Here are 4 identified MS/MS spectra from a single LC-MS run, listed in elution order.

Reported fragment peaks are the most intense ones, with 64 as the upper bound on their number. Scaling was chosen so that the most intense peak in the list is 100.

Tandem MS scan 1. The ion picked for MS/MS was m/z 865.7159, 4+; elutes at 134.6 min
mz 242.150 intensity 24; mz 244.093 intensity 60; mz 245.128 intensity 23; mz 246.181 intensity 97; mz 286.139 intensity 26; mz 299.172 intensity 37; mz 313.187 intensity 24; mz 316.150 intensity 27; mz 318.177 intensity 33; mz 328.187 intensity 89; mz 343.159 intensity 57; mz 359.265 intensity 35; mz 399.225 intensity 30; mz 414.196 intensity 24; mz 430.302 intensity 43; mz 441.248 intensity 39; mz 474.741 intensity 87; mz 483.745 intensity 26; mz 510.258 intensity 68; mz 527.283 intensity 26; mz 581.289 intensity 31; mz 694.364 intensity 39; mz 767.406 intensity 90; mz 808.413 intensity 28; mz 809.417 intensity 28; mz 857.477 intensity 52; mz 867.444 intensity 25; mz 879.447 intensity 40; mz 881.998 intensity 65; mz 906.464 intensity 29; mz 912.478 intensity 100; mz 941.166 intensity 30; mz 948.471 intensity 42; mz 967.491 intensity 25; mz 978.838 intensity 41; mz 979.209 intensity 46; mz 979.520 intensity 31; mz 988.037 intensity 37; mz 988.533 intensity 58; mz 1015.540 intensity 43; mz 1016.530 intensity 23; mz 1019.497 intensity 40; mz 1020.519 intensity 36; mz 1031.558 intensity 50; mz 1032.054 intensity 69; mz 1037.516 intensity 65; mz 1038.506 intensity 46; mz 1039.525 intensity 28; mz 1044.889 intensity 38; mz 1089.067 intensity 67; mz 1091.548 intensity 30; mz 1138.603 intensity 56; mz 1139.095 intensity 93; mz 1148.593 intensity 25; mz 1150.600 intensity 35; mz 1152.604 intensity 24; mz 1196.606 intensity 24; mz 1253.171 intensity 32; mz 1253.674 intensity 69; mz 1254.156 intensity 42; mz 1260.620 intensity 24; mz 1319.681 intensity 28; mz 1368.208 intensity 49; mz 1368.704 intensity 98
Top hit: LDVAQLSDITKVDSPDTFERPIYAGNAIAIVK (prob. 90%)
Modified residues: none | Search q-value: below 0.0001 | Species: Cupriavidus metallidurans | Neutral mass: 3458.834 Da
Identified fragments:
mz 242.150 intensity 24 <unassigned>; mz 244.093 intensity 60 <unassigned>; mz 245.128 intensity 23 <unassigned>; mz 246.181 intensity 97 <y2>; mz 286.139 intensity 26 <int. DVA>; mz 299.172 intensity 37 <int. VAQ>; mz 313.187 intensity 24 <int. AQL>; mz 316.150 intensity 27 <int. LSD>; mz 318.177 intensity 33 <unassigned>; mz 328.187 intensity 89 <b3>; mz 343.159 intensity 57 <unassigned>; mz 359.265 intensity 35 <y3>; mz 399.225 intensity 30 <b4>; mz 414.196 intensity 24 <int. DVAQ>; mz 430.302 intensity 43 <y4>; mz 441.248 intensity 39 <unassigned>; mz 474.741 intensity 87 <unassigned>; mz 483.745 intensity 26 <unassigned>; mz 510.258 intensity 68 <b5-NH3>; mz 527.283 intensity 26 <b5>; mz 581.289 intensity 31 <unassigned>; mz 694.364 intensity 39 <unassigned>; mz 767.406 intensity 90 <unassigned>; mz 808.413 intensity 28 <unassigned>; mz 809.417 intensity 28 <unassigned>; mz 857.477 intensity 52 <unassigned>; mz 867.444 intensity 25 <unassigned>; mz 879.447 intensity 40 <unassigned>; mz 881.998 intensity 65 <y16++>; mz 906.464 intensity 29 <unassigned>; mz 912.478 intensity 100 <unassigned>; mz 941.166 intensity 30 <unassigned>; mz 948.471 intensity 42 <unassigned>; mz 967.491 intensity 25 <unassigned>; mz 978.838 intensity 41 <unassigned>; mz 979.209 intensity 46 <unassigned>; mz 979.520 intensity 31 <y18-NH3++>; mz 988.037 intensity 37 <y18++>; mz 988.533 intensity 58 <y18++ 13C>; mz 1015.540 intensity 43 <unassigned>; mz 1016.530 intensity 23 <unassigned>; mz 1019.497 intensity 40 <unassigned>; mz 1020.519 intensity 36 <unassigned>; mz 1031.558 intensity 50 <y19++>; mz 1032.054 intensity 69 <y19++ 13C>; mz 1037.516 intensity 65 <unassigned>; mz 1038.506 intensity 46 <unassigned>; mz 1039.525 intensity 28 <b10-NH3>; mz 1044.889 intensity 38 <y29+++>; mz 1089.067 intensity 67 <y20++>; mz 1091.548 intensity 30 <unassigned>; mz 1138.603 intensity 56 <y21++>; mz 1139.095 intensity 93 <y21++ 13C>; mz 1148.593 intensity 25 <unassigned>; mz 1150.600 intensity 35 <unassigned>; mz 1152.604 intensity 24 <unassigned>; mz 1196.606 intensity 24 <unassigned>; mz 1253.171 intensity 32 <y23++>; mz 1253.674 intensity 69 <y23++ 13C>; mz 1254.156 intensity 42 <unassigned>; mz 1260.620 intensity 24 <unassigned>; mz 1319.681 intensity 28 <unassigned>; mz 1368.208 intensity 49 <unassigned>; mz 1368.704 intensity 98 <unassigned>

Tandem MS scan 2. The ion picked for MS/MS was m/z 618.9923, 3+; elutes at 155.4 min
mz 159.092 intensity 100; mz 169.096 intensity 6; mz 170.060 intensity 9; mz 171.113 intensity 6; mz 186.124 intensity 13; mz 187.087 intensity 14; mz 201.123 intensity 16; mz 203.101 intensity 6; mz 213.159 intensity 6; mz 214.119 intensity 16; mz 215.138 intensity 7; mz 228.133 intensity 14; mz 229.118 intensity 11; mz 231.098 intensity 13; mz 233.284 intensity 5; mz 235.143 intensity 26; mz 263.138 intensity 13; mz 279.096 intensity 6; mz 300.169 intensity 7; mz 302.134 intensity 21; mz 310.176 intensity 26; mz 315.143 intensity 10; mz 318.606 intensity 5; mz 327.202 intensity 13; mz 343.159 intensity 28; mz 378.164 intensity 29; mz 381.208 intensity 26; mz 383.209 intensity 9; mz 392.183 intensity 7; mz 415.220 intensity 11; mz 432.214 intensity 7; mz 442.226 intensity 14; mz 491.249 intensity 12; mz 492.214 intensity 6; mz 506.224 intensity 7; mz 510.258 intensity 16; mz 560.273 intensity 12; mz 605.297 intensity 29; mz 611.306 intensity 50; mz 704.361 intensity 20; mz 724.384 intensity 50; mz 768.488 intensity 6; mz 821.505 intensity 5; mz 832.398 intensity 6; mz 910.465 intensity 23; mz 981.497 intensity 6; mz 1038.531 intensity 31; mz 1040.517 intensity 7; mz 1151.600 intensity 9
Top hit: VYDINVLGAWLTEAYK (prob. 99%)
Modified residues: none | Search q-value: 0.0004 | Species: Cupriavidus metallidurans | Neutral mass: 1853.955 Da
Identified fragments:
mz 159.092 intensity 100 <imm(W)>; mz 169.096 intensity 6 <unassigned>; mz 170.060 intensity 9 <unassigned>; mz 171.113 intensity 6 <int. LG>; mz 186.124 intensity 13 <int. NV-CO>; mz 187.087 intensity 14 <unassigned>; mz 201.123 intensity 16 <int. DI-CO>; mz 203.101 intensity 6 <int. TE-CO>; mz 213.159 intensity 6 <int. VL>; mz 214.119 intensity 16 <int. NV>; mz 215.138 intensity 7 <int. LT>; mz 228.133 intensity 14 <int. IN>; mz 229.118 intensity 11 <int. DI>; mz 231.098 intensity 13 <int. TE>; mz 233.284 intensity 5 <unassigned>; mz 235.143 intensity 26 <a2>; mz 263.138 intensity 13 <b2>; mz 279.096 intensity 6 <int. YD>; mz 300.169 intensity 7 <int. WL>; mz 302.134 intensity 21 <int. TEA>; mz 310.176 intensity 26 <y2>; mz 315.143 intensity 10 <int. GAW>; mz 318.606 intensity 5 <unassigned>; mz 327.202 intensity 13 <int. INV>; mz 343.159 intensity 28 <int. DIN>; mz 378.164 intensity 29 <b3>; mz 381.208 intensity 26 <y3>; mz 383.209 intensity 9 <unassigned>; mz 392.183 intensity 7 <int. YDI>; mz 415.220 intensity 11 <int. LTEA>; mz 432.214 intensity 7 <unassigned>; mz 442.226 intensity 14 <int. DINV>; mz 491.249 intensity 12 <b4>; mz 492.214 intensity 6 <unassigned>; mz 506.224 intensity 7 <int. YDIN>; mz 510.258 intensity 16 <y4>; mz 560.273 intensity 12 <unassigned>; mz 605.297 intensity 29 <b5>; mz 611.306 intensity 50 <y5>; mz 704.361 intensity 20 <b6>; mz 724.384 intensity 50 <y6>; mz 768.488 intensity 6 <unassigned>; mz 821.505 intensity 5 <unassigned>; mz 832.398 intensity 6 <unassigned>; mz 910.465 intensity 23 <y7>; mz 981.497 intensity 6 <y8>; mz 1038.531 intensity 31 <y9>; mz 1040.517 intensity 7 <unassigned>; mz 1151.600 intensity 9 <y10>

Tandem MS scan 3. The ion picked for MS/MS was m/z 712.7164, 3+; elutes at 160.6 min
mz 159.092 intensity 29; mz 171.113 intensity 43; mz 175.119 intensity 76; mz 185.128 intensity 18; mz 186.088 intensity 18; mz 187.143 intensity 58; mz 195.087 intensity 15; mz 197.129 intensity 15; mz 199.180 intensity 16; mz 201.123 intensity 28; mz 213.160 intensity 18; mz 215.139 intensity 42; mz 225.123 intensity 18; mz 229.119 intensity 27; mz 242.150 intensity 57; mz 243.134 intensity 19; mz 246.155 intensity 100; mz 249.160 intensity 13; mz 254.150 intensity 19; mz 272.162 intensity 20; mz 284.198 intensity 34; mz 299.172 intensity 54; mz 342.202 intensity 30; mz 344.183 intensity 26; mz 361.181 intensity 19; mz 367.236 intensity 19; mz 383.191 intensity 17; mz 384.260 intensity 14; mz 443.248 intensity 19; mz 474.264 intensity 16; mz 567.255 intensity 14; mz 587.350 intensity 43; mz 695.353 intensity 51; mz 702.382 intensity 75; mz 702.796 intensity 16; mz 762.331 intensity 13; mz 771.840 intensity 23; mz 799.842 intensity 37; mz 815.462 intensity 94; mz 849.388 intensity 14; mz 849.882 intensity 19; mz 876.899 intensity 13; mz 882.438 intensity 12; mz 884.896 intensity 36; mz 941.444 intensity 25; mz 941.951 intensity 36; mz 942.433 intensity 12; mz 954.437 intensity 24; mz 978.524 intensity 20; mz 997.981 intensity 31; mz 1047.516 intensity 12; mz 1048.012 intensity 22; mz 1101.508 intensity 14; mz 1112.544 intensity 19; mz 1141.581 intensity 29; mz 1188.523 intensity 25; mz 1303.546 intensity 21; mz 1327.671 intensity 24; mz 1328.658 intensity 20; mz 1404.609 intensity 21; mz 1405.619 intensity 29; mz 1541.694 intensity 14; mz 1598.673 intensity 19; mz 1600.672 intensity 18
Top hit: GLLLANQVGEYYLDLLDAR (prob. 99%)
Modified residues: none | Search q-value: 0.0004 | Species: Cupriavidus metallidurans | Neutral mass: 2135.127 Da
Identified fragments:
mz 159.092 intensity 29 <unassigned>; mz 171.113 intensity 43 <b2>; mz 175.119 intensity 76 <y1>; mz 185.128 intensity 18 <unassigned>; mz 186.088 intensity 18 <unassigned>; mz 187.143 intensity 58 <unassigned>; mz 195.087 intensity 15 <unassigned>; mz 197.129 intensity 15 <unassigned>; mz 199.180 intensity 16 <unassigned>; mz 201.123 intensity 28 <unassigned>; mz 213.160 intensity 18 <unassigned>; mz 215.139 intensity 42 <unassigned>; mz 225.123 intensity 18 <unassigned>; mz 229.119 intensity 27 <unassigned>; mz 242.150 intensity 57 <unassigned>; mz 243.134 intensity 19 <unassigned>; mz 246.155 intensity 100 <y2>; mz 249.160 intensity 13 <unassigned>; mz 254.150 intensity 19 <unassigned>; mz 272.162 intensity 20 <unassigned>; mz 284.198 intensity 34 <b3>; mz 299.172 intensity 54 <unassigned>; mz 342.202 intensity 30 <int. LDL>; mz 344.183 intensity 26 <unassigned>; mz 361.181 intensity 19 <y3>; mz 367.236 intensity 19 <unassigned>; mz 383.191 intensity 17 <unassigned>; mz 384.260 intensity 14 <unassigned>; mz 443.248 intensity 19 <unassigned>; mz 474.264 intensity 16 <y4>; mz 567.255 intensity 14 <unassigned>; mz 587.350 intensity 43 <y5>; mz 695.353 intensity 51 <unassigned>; mz 702.382 intensity 75 <y6>; mz 702.796 intensity 16 <unassigned>; mz 762.331 intensity 13 <unassigned>; mz 771.840 intensity 23 <unassigned>; mz 799.842 intensity 37 <unassigned>; mz 815.462 intensity 94 <y7>; mz 849.388 intensity 14 <unassigned>; mz 849.882 intensity 19 <unassigned>; mz 876.899 intensity 13 <unassigned>; mz 882.438 intensity 12 <unassigned>; mz 884.896 intensity 36 <unassigned>; mz 941.444 intensity 25 <unassigned>; mz 941.951 intensity 36 <unassigned>; mz 942.433 intensity 12 <unassigned>; mz 954.437 intensity 24 <unassigned>; mz 978.524 intensity 20 <y8>; mz 997.981 intensity 31 <unassigned>; mz 1047.516 intensity 12 <unassigned>; mz 1048.012 intensity 22 <unassigned>; mz 1101.508 intensity 14 <unassigned>; mz 1112.544 intensity 19 <unassigned>; mz 1141.581 intensity 29 <y9>; mz 1188.523 intensity 25 <unassigned>; mz 1303.546 intensity 21 <unassigned>; mz 1327.671 intensity 24 <y11>; mz 1328.658 intensity 20 <unassigned>; mz 1404.609 intensity 21 <unassigned>; mz 1405.619 intensity 29 <unassigned>; mz 1541.694 intensity 14 <unassigned>; mz 1598.673 intensity 19 <unassigned>; mz 1600.672 intensity 18 <unassigned>
Looks chimeric with: LQGITLEVIIAVGHTDSFGSDKYNDR [z=4] - 242.150 (b2), 299.172 (b3), 567.255 (y4), 1188.523 (y10), 1303.546 (y11), 1404.609 (y12), 1598.673 (y14)

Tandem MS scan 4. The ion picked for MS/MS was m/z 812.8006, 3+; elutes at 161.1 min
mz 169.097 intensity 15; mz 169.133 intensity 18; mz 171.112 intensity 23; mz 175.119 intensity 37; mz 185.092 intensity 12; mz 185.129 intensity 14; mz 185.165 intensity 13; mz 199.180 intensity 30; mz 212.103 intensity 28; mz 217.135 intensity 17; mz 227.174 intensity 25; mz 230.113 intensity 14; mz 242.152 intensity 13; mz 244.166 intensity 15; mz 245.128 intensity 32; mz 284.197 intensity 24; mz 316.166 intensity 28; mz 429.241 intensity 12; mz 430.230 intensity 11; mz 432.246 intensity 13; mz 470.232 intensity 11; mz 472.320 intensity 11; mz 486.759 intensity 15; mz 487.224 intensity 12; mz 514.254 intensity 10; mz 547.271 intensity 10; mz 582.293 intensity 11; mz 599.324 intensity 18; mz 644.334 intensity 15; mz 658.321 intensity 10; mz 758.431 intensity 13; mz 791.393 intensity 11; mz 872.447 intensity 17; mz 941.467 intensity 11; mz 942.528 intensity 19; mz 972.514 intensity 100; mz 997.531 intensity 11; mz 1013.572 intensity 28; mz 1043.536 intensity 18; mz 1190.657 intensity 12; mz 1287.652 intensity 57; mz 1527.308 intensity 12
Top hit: GLLLQDSSLLLQAAAEGQGVALIR (prob. 90%)
Modified residues: none | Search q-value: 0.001 | Species: Cupriavidus metallidurans | Neutral mass: 2435.380 Da
Identified fragments:
mz 169.097 intensity 15 <unassigned>; mz 169.133 intensity 18 <unassigned>; mz 171.112 intensity 23 <b2>; mz 175.119 intensity 37 <y1>; mz 185.092 intensity 12 <unassigned>; mz 185.129 intensity 14 <unassigned>; mz 185.165 intensity 13 <unassigned>; mz 199.180 intensity 30 <unassigned>; mz 212.103 intensity 28 <unassigned>; mz 217.135 intensity 17 <unassigned>; mz 227.174 intensity 25 <unassigned>; mz 230.113 intensity 14 <unassigned>; mz 242.152 intensity 13 <unassigned>; mz 244.166 intensity 15 <unassigned>; mz 245.128 intensity 32 <unassigned>; mz 284.197 intensity 24 <b3>; mz 316.166 intensity 28 <unassigned>; mz 429.241 intensity 12 <unassigned>; mz 430.230 intensity 11 <unassigned>; mz 432.246 intensity 13 <unassigned>; mz 470.232 intensity 11 <unassigned>; mz 472.320 intensity 11 <y4>; mz 486.759 intensity 15 <unassigned>; mz 487.224 intensity 12 <unassigned>; mz 514.254 intensity 10 <unassigned>; mz 547.271 intensity 10 <unassigned>; mz 582.293 intensity 11 <unassigned>; mz 599.324 intensity 18 <unassigned>; mz 644.334 intensity 15 <unassigned>; mz 658.321 intensity 10 <unassigned>; mz 758.431 intensity 13 <unassigned>; mz 791.393 intensity 11 <unassigned>; mz 872.447 intensity 17 <unassigned>; mz 941.467 intensity 11 <unassigned>; mz 942.528 intensity 19 <y9>; mz 972.514 intensity 100 <unassigned>; mz 997.531 intensity 11 <unassigned>; mz 1013.572 intensity 28 <y10>; mz 1043.536 intensity 18 <unassigned>; mz 1190.657 intensity 12 <unassigned>; mz 1287.652 intensity 57 <unassigned>; mz 1527.308 intensity 12 <unassigned>

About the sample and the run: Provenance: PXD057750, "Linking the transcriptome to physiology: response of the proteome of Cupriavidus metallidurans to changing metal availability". The material is from Cupriavidus metallidurans CH34. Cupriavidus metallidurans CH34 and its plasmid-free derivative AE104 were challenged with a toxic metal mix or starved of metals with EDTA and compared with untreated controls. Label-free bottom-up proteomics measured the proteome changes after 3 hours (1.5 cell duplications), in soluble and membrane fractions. Sample conditions: medium: Tris-buffered mineral salt medium with sodium gluconate. Proteolysis: trypsin. The peptide ions were fragmented by HCD; the mass spectrometer was Orbitrap Exploris 480.